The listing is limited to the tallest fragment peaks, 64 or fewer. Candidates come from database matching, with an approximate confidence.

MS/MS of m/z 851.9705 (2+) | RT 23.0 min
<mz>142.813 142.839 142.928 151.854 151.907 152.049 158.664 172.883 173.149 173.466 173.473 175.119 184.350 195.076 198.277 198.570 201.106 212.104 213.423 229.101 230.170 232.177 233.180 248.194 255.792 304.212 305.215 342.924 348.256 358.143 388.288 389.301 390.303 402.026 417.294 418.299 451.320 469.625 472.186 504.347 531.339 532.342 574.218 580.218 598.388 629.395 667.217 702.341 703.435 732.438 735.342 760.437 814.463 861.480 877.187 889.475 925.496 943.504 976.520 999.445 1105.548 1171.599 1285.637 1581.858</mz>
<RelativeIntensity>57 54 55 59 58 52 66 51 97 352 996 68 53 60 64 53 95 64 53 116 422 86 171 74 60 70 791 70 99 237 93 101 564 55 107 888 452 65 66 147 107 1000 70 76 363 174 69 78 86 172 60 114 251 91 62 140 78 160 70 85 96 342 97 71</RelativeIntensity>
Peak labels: 532.342 [b2], 418.299 [b1], 305.215 [whole tag], 390.303 [a1], 451.320 [y1], 598.388 [y2], 1171.599 [y7], 814.463 [y4], 358.143 [int. PME], 629.395 [b3], 732.438 [a4], 943.504 [y5], 504.347 [a2], 889.475 [b5], 229.101 [int. PM], 760.437 [b4], 1285.637 [y8], 1105.548 [b7], 201.106 [int. PM-CO], 861.480 [a5], 925.496 [y5-H2O], 976.520 [b6], 574.218 [int. PMESE], 472.186 [int. NPME], 212.104 [int. NP]
Possible sequences: {"(itraq8)-LNPMESEFK(itraq8)": "99%"}
Modified residues: an iTRAQ 8-plex tag on the N-terminus and an iTRAQ 8-plex tag on K9 | Elemental formula: C62[13C]14H123N17[15N]2O22S | Calculated monoisotopic mass: 1701.9221 Da | Precursor mass error: +2.5 ppm | Bonds covered: 8 of 8 | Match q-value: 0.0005 | Species: Saccharomyces cerevisiae | Order not shown by the fragments: none

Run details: The sample material stems from Saccharomyces cerevisiae. The study presents a quality control platform for isobaric-tag (TMTpro) quantification built on a Triple Knock-Out yeast digest standard, in which knockout channels reveal ratio compression from ion interference. Labelled standard digests are acquired with different acquisition methods to compare interference and instrument performance. The enzyme used for digestion was trypsin. Fragmentation = HCD.